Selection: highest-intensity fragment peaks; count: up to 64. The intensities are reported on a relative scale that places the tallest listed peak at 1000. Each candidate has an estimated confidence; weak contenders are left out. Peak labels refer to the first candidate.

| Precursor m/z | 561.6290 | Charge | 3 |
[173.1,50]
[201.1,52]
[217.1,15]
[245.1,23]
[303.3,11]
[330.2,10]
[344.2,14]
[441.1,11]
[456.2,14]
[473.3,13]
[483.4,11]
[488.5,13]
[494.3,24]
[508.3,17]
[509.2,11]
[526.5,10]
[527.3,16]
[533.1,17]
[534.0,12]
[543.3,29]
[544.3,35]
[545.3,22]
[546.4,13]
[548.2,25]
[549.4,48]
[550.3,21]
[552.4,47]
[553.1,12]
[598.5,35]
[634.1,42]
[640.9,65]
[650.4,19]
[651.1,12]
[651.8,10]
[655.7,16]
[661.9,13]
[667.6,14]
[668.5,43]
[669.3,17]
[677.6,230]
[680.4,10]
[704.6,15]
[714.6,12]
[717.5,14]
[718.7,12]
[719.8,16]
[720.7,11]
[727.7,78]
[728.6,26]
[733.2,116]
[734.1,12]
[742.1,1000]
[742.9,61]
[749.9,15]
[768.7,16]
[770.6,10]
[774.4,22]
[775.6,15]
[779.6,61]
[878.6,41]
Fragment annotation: y9^2 (598.5), y10^2 (634.1), y11^2 (677.6), y12^2 (742.1), b2 (201.1), y12-18^2 (733.2), a2 (173.1)
Ranking:
1. SLESAEREINIFFK [0.99]
PTMs: none | Theoretical neutral mass: 1681.8675 Da | Explained intensity: 57% | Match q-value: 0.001 | Precursor neutral mass: 1681.865 Da | Peptide ends: one end was not made by the enzyme

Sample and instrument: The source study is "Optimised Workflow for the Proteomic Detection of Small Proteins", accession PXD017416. Organism: Bacillus subtilis subsp. subtilis str. 168. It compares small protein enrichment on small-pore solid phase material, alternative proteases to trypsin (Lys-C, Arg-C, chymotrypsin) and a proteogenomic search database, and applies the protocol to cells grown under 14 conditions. Experimental condition: strain: 168 trp+; material: cells (intracellular proteins); extract: Lys-C digest; method: LTQ Orbitrap Elite, CID. Peptides were generated by digestion with trypsin. Fragmentation technique: CID. The fragment scans are low resolution (about ±0.5 m/z).